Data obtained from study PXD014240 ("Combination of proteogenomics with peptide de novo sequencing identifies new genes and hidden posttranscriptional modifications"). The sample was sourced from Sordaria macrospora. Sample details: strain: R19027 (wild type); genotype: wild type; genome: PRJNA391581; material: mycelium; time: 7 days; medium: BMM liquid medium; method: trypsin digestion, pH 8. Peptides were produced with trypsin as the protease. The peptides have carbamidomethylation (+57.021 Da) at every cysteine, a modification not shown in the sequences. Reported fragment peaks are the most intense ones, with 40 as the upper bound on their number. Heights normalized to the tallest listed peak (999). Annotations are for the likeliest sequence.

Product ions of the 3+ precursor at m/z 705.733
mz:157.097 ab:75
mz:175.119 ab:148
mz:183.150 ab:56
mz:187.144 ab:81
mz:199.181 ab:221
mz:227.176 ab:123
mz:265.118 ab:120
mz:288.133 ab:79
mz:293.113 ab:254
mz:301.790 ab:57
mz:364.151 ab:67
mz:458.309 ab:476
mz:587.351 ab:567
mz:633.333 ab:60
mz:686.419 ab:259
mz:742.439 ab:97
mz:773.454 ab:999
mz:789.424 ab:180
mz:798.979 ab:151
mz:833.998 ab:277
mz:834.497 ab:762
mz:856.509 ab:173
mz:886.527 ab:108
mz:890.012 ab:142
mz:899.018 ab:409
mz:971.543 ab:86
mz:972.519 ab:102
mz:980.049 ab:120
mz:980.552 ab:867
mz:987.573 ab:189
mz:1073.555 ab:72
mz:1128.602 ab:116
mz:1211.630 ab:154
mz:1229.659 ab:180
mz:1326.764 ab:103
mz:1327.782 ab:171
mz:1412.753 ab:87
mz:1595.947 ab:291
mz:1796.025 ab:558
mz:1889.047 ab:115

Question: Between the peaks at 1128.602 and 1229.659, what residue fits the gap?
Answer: The gap amounts to 101.057; the matching residue is threonine (T) at residue mass 101.048.

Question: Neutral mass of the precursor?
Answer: 2114.177 Da, which is the difference m/z − 1.00728 multiplied by 3.

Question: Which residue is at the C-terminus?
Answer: R, arginine.

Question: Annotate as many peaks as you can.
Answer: 175.12 is y1 +R; 458.31 is y4 +GLI; 587.35 is y5 +E; 686.42 is y6 +V; 773.45 is y7 +S; 886.53 is y8 +L; 987.57 is y9 +T; 1326.76 is y12 +PLE; 1595.95 is y14 +IR; 834.00 is y15++ +A; 1796.03 is y16 +E; 980.05 is y17++ +Y; 157.10 is b2 +GV; 789.42 is b7; 1128.60 is b10 +PLE; 1229.66 is b11 +T; 890.01 is y16-NH3++; 971.54 is y17-NH3++; 1211.63 is b11-H2O; 1412.75 is b13-NH3; 199.18 is LI-CO internal; 227.18 is LI internal; 265.12 is YE-CO internal; 293.11 is YE internal; 364.15 is YEA internal

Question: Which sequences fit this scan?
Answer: GVYEAIRPLETLSVEGLIR
Reliability: confident